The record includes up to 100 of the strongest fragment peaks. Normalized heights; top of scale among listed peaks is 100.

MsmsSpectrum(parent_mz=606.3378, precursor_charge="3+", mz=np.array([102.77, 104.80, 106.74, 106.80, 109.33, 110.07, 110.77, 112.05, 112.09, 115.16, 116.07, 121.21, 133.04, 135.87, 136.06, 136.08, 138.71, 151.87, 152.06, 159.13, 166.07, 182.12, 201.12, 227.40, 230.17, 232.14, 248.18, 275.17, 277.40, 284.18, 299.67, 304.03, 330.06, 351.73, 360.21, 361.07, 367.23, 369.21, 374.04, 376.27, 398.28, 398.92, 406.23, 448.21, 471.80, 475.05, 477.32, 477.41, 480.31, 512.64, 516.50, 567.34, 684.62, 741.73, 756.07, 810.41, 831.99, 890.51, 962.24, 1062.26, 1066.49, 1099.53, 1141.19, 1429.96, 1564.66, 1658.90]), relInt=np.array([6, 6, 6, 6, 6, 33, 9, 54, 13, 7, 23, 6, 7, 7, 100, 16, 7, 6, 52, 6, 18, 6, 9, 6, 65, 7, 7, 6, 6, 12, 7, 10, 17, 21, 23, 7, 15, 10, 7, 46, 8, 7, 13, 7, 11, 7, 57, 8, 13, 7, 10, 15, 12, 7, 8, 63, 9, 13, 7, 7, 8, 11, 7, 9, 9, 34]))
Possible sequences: {"[TMT6plex]-HLSC[Carbamidomethyl]TVGDLQTK[TMT6plex]": "confident"}
Mods: a TMT 6/10/11-plex tag on the N-terminus, carbamidomethylation on C4 and a TMT 6/10/11-plex tag on K12 | Calculated mass: 1815.9919 Da | Mass error: -0.2 ppm | Cleavages seen: 7 of 11 | Protein match: RUN and FYVE domain-containing protein 1 (RUFY1, Q96T51) | Residues: 317-328 | Neutral mass: 1815.992 Da
Peaks accounted for:
110.07 imm(H)
133.04 imm(C(cam))
230.17 whole tag
275.17 b(3)-H2O++
284.18 b(3)++
367.23 b(1)
376.27 y(1)
477.32 y(2)
480.31 b(2)
567.34 b(3)
810.41 b(5)-H2O
890.51 y(6)
1099.53 b(8)

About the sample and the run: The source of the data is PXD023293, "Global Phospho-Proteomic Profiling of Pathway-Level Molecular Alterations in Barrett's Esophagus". Organism: Homo sapiens. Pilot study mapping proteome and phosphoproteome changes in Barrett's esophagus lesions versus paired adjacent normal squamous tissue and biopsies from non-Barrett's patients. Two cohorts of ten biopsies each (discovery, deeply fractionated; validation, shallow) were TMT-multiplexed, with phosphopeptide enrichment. The sample was digested using trypsin. Instrument used: Q Exactive HF-X. Processing: isotope clusters collapsed and converted to charge 1; other peaks left as measured.